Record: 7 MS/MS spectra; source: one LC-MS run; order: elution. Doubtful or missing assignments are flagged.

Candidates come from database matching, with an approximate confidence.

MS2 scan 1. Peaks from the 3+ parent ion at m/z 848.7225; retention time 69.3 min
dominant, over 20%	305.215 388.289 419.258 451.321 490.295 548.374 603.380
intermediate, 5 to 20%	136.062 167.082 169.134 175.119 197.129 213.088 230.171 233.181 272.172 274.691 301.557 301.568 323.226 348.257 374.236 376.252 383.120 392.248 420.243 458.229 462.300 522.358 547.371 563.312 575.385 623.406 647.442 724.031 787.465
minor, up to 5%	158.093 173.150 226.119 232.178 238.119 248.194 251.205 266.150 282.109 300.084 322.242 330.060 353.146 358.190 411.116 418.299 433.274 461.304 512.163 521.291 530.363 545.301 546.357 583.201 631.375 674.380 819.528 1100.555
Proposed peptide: (tmtpro)-NAIPSDS(ph)EADS(ph)DTEVPK(tmtpro) picked at isotope +1 - 0.40; (tmtpro)-NAIPSDS(ph)EADSDT(ph)EVPK(tmtpro) picked at isotope +1 - 0.30; (tmtpro)-NAIPSDSEADS(ph)DT(ph)EVPK(tmtpro) picked at isotope +1 - 0.10
Positional isomers that this scan does not fully resolve.
Annotated peaks, taking the likeliest candidate: y2 (548.374), b3 (603.380), y1 (451.321), b2 (490.295), b1 (419.258), cleaved tag (305.215), a3 (575.385), a2 (462.300), y2^2 (274.691), b5 (787.465), int(VP-CO) (169.134), y3 (647.442), int(VP) (197.129), y2-H2O (530.363), b8-H3PO4 (1100.555)

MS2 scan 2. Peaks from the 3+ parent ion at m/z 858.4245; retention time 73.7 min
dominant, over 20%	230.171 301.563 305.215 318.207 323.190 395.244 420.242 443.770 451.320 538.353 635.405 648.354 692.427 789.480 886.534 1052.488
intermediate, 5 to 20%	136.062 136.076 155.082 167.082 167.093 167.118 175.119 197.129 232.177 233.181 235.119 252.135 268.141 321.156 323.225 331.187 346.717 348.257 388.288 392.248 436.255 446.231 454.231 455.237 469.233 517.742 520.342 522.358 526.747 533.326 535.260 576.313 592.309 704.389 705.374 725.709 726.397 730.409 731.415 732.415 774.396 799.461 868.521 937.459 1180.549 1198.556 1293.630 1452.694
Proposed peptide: (tmtpro)-DLDGS(ph)YDQLTGHPPGPSK(tmtpro) picked at isotope +1 - 0.99
Annotated peaks: y6^2 (443.770), y6 (886.534), y4 (692.427), y5 (789.480), y1 (451.320), b3 (648.354), b1 (420.242), b7-H3PO4 (1052.488), y3 (635.405), cleaved tag (305.215), y5^2 (395.244), y2 (538.353), y3^2 (318.207), int(PG) (155.082), b8-H3PO4 (1180.549), b2 (533.326), b6-H3PO4 (937.459), b5-H3PO4 (774.396), y4^2 (346.717), b4 (705.374), imm. Y (136.076), y2-H2O (520.342), b9-H3PO4 (1293.630), y6-H2O (868.521), int(HP) (235.119), a1 (392.248), int(PPG) (252.135)

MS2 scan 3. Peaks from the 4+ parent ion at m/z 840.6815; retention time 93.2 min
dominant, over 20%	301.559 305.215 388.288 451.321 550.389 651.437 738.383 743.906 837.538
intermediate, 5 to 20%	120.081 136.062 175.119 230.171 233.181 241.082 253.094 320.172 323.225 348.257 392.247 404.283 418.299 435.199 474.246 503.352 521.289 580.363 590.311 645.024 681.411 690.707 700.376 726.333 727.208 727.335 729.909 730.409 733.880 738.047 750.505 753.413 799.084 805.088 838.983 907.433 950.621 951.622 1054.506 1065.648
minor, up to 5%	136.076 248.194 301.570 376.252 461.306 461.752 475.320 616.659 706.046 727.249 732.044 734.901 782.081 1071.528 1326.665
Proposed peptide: (tmtpro)-SES(ph)TSEFK(tmtpro)PGHS(ph)LHDLSVTVK(tmtpro) picked at isotope +2 - 0.65; (tmtpro)-SESTS(ph)EFK(tmtpro)PGHS(ph)LHDLSVTVK(tmtpro) picked at isotope +2 - 0.15; (tmtpro)-SEST(ph)SEFK(tmtpro)PGHS(ph)LHDLSVTVK(tmtpro) picked at isotope +2 - 0.15
Positional isomers that this scan does not fully resolve.
Annotated peaks, taking the likeliest candidate: y1 (451.321), y3 (651.437), b8-H3PO4^2 (743.906), y2 (550.389), y5 (837.538), cleaved tag (305.215), y4 (750.505), b1 (392.247), int(HD) (253.094), b2 (521.289), y6 M+1 (951.622), b3-H3PO4 (590.311), imm. F (120.081), y6 (950.621), b7-H3PO4 (1054.506), y7 (1065.648), b6-H3PO4 (907.433)

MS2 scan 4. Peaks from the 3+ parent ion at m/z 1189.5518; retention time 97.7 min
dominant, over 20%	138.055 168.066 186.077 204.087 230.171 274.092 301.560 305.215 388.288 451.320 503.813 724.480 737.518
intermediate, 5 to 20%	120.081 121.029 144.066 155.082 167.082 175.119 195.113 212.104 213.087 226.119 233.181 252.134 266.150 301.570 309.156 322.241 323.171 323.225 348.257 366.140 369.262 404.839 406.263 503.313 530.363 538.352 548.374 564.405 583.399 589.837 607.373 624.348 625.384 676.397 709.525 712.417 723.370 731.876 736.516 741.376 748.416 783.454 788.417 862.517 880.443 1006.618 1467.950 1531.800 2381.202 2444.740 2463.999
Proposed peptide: (tmtpro)-K(tmtpro)PGDGDS(ph)FYSDFPPGGSTNS(ph)ASSSK(tmtpro) picked at isotope +2 - 0.25; (tmtpro)-K(tmtpro)PGDGDS(ph)FYSDFPPGGS(ph)TNSASSSK(tmtpro) picked at isotope +2 - 0.20; (tmtpro)-K(tmtpro)PGDGDSFYS(ph)DFPPGGSTNS(ph)ASSSK(tmtpro) picked at isotope +2 - 0.15; (tmtpro)-K(tmtpro)PGDGDS(ph)FYSDFPPGGST(ph)NSASSSK(tmtpro) picked at isotope +2 - 0.10
Positional isomers that this scan does not fully resolve.
Annotated peaks, taking the likeliest candidate: b1 (737.518), y1 (451.320), cleaved tag (305.215), b4^2 (503.813), y2 (538.352), b11-H3PO4^2 (880.443), b1^2 (369.262), b4 (1006.618), imm. F (120.081), y4 (712.417), int(PGG) (212.104), b6^2 (589.837), a1 (709.525), y3-H2O (607.373), y3 (625.384), b7-H3PO4^2 (624.348), int(PPGG) (309.156), y13-H3PO4^2 (731.876), int(PPG) (252.134), y5 (783.454)

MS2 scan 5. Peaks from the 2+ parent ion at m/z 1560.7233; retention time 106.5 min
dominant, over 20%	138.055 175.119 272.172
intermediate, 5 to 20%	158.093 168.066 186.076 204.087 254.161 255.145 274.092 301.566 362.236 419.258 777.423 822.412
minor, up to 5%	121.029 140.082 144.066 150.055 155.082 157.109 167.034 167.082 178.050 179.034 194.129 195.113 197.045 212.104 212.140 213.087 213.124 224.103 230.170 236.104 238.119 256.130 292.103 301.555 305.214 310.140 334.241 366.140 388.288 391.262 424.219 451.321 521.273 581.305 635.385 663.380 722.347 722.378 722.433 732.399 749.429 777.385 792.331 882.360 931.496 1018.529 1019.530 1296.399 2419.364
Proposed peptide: (tmtpro)-GGPFNPGSGGPLPASS(ph)PSSFDGPSPPDPR picked at isotope +1 - 0.50; (tmtpro)-GGPFNPGSGGPLPASSPSS(ph)FDGPSPPDPR picked at isotope +1 - 0.15; (tmtpro)-GGPFNPGSGGPLPAS(ph)SPSSFDGPSPPDPR picked at isotope +1 - 0.10; (tmtpro)-GGPFNPGSGGPLPASSPS(ph)SFDGPSPPDPR picked at isotope +1 - 0.10
Positional isomers that this scan does not fully resolve.
Annotated peaks, taking the likeliest candidate: y2 (272.172), y1 (175.119), b5 (777.423), y8 (822.412), y2-NH3 (255.145), b2 (419.258), y2-H2O (254.161), b1 (362.236), y1-NH3 (158.093), a4 (635.385), b4 (663.380), a5 (749.429), int(PP) (195.113), cleaved tag (305.214), int(PPD) (310.140), y5 (581.305), y1-H2O (157.109), b7 (931.496), b8 M+1 (1019.530), a2 (391.262), a1 (334.241), b8 (1018.529), int(NP) (212.104), int(PAS) (256.130), int(PD) (213.087), int(PAS-H2O) (238.119), int(GP) (155.082)

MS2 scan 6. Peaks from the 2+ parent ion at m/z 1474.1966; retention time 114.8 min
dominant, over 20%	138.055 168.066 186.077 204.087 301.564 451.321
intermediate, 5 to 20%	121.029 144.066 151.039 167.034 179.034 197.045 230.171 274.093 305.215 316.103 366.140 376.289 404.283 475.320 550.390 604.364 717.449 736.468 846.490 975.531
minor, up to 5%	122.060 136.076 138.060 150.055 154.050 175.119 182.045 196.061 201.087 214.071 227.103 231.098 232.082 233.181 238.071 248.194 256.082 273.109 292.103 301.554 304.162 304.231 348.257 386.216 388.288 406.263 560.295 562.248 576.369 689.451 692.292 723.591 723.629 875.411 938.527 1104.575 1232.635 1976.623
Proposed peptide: (tmtpro)-VAELEEEQSQGSSS(ph)YSDWVK(tmtpro) picked at isotope +1 - 0.25; (tmtpro)-VAELEEEQSQGSS(ph)SYSDWVK(tmtpro) picked at isotope +1 - 0.25; (tmtpro)-VAELEEEQSQGS(ph)SSYSDWVK(tmtpro) picked at isotope +1 - 0.20; (tmtpro)-VAELEEEQS(ph)QGSSSYSDWVK(tmtpro) picked at isotope +1 - 0.15
Positional isomers that this scan does not fully resolve.
Annotated peaks, taking the likeliest candidate: y1 (451.321), b1 (404.283), b3 (604.364), cleaved tag (305.215), a1 (376.289), y3 (736.468), y2 (550.390), b2 (475.320), b4 (717.449), b6 (975.531), b5 (846.490), b7 (1104.575), b8 (1232.635), y5 (938.527), imm. Y (136.076), a3 (576.369), a4 (689.451)

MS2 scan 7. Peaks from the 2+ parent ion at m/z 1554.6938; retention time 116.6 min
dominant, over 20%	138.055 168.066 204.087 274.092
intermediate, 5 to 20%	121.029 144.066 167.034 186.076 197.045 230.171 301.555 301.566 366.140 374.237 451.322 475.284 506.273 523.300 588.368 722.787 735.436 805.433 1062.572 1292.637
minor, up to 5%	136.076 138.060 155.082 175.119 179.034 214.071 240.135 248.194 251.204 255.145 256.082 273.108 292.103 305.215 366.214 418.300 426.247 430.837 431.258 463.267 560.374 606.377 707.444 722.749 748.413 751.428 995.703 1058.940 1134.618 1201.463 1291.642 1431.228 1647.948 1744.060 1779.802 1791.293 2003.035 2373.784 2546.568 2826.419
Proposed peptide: (tmtpro)-S(ph)TLFLS(ph)TDAGDEDGGDSGLGPGAPPGPR picked at isotope +1 - 0.50; (tmtpro)-S(ph)TLFLST(ph)DAGDEDGGDSGLGPGAPPGPR picked at isotope +1 - 0.30
Positional isomers that this scan does not fully resolve.
Annotated peaks, taking the likeliest candidate: y5 (523.300), y12 (1062.572), b3-H3PO4 (588.368), y15 M+1 (1292.637), b2-H3PO4 (475.284), b4-H3PO4 (735.436), y9 (805.433), y5-NH3 (506.273), y8 (748.413), y1 (175.119), cleaved tag (305.215), y2-NH3 (255.145), y15 (1291.642), y4 (426.247)

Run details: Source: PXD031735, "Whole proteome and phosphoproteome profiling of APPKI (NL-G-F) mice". The sample was obtained from Mus musculus. Sample details: material: brain. Proteolysis: trypsin. Instrument and fragmentation method: Q Exactive HF, HCD.